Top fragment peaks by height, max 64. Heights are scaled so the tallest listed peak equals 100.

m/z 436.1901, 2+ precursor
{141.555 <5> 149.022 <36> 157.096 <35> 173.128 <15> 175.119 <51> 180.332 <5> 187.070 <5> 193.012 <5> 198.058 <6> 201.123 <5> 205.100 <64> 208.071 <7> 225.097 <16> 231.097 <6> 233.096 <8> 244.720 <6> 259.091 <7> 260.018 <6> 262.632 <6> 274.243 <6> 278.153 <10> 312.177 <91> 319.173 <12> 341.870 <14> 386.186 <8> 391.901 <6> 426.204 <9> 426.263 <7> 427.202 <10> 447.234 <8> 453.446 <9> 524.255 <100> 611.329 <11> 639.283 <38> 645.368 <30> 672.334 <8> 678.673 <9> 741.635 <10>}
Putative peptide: TMDPDHR, probability 0.98
PTMs: none | Formula: C34H54N12O13S | Theoretical neutral mass: 870.3654 Da | Mass error: +0.3 ppm | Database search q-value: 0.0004 | Protein match: AP-3 complex subunit beta-1 (AP3B1, O00203) | Protein positions: 292-298 | Observed mass: 870.366 Da
Peaks accounted for: [(524.255, "y4"), (312.177, "y2"), (205.100, "a2"), (175.119, "y1"), (639.283, "y5"), (427.202, "y3"), (233.096, "b2"), (262.632, "y4++")]

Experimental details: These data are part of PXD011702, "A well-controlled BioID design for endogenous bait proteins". The sample was taken from Homo sapiens. Conditions of this sample: strain: HCT116; material: cells; treatment: doxorubicin and biotin; dose: doxorubicin 1 µM; biotin 50 µM; time: 24 h; medium: McCoy's 5A with dialyzed FBS; extract: streptavidin enrichment of biotinylated proteins. Proteins were subjected to digestion with trypsin. The data come from Q Exactive. The software merged each recognised isotope cluster into one peak at charge 1.